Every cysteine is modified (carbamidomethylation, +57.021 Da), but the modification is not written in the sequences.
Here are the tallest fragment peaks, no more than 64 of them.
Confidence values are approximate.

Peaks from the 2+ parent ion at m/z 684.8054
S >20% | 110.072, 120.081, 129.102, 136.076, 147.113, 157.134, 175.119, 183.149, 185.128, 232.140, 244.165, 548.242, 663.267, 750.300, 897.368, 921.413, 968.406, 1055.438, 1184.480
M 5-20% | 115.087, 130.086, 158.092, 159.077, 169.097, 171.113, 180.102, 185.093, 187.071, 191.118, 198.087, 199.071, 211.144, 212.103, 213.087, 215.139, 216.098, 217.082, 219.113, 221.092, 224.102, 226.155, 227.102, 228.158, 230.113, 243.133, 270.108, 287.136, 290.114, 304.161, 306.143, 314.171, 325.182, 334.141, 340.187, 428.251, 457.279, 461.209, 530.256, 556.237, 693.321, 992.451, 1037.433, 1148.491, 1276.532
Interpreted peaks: y1 (175.119), y2 (232.140), y4 (461.209), y5 (548.242), y6 (663.267), y7 (750.300), y8 (897.368), y9 (968.406), y10 (1055.438), y11 (1184.480), b2 (185.128), b3 (314.171), y1-17 (158.092), y10-18 (1037.433), a2 (157.134), internal SA (159.077), internal AF-28 (191.118), internal ES-18 (199.071), internal LE-28 (215.139), internal ES (217.082), internal AF (219.113), internal LE (243.133), internal SAF (306.143), imm F (120.081)
Call: ALESAFSDSNDGR
Confidence in the match: very high
PTMs: none
Elemental formula: C55H85N17O24
Matched intensity: 56%
Bond coverage: 10 of 12
Neutral mass: 1367.596 Da

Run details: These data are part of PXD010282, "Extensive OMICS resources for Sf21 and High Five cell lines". Organisms in this study: Spodoptera frugiperda and Trichoplusia ni. Conditions of this sample: strain: Sf21; material: cells; extract: tryptic peptides, high pH reversed-phase prefractionated; method: MaxQuant Andromeda peak list, HCD FTMS. Proteolysis: trypsin. The peak lists were processed by MaxQuant, which moves fragments of known charge to their 1+ m/z.